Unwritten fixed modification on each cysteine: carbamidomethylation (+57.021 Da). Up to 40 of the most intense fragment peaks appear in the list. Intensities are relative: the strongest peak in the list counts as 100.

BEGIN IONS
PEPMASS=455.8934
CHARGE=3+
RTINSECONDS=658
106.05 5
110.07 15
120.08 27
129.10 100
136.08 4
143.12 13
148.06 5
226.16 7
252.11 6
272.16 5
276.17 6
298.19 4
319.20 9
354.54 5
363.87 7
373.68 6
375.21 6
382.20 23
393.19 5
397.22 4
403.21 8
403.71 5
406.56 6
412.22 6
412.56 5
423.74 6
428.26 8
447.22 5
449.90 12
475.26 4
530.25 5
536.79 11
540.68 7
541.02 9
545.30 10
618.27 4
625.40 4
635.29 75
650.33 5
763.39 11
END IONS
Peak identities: none
Top candidate: none found
Neutral mass: 1364.658 Da

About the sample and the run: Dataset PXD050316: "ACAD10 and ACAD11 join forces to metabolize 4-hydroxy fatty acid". Sample source (organism): Homo sapiens. Conditions of this sample: material: cell lysate affinity pull-down; extract: anti-HA pull-down. Protease for the digest: Glu-C. These are HCD spectra acquired on Orbitrap Fusion Lumos.